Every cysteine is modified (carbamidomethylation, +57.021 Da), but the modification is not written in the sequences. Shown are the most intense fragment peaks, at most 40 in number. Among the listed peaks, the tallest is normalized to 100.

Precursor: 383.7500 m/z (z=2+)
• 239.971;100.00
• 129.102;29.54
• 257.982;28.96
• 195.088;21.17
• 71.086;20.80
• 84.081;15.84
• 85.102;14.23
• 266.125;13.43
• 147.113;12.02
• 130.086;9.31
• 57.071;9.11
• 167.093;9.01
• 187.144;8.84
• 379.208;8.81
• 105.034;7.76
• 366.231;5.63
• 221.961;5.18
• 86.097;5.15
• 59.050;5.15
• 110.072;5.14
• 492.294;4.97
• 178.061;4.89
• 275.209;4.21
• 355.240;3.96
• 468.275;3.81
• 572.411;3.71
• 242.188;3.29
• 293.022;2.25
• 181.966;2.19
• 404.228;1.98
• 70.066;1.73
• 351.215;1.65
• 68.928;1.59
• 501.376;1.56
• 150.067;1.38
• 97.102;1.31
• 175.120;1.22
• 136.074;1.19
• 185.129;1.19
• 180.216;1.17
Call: GHALLKK
Est. probability: 99%
Elemental formula: C35H63N11O8 | Precursor error: -0.9 ppm | Explained intensity: 39% | Bond coverage: 6 of 6 | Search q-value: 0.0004 | Taxon: Arabidopsis thaliana | Neutral mass: 765.485 Da | Order taken from the database: none
Peak identities: immonium K-NH3 at 84.081, immonium L/I at 86.097, immonium H at 110.072, y1-H2O at 129.102, y1-NH3 at 130.086, y1 at 147.113, a2 at 167.093, b2 at 195.088, b3 at 266.125, y2 at 275.209, a4 at 351.215, y6++ at 355.240, b4 at 379.208, b5 at 492.294, y4 at 501.376, y5 at 572.411

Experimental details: The specimen is from Arabidopsis thaliana. Conditions of this sample: strain: Col-0; material: flower buds. The protease used was trypsin. The experiment used Q Exactive as its mass spectrometer.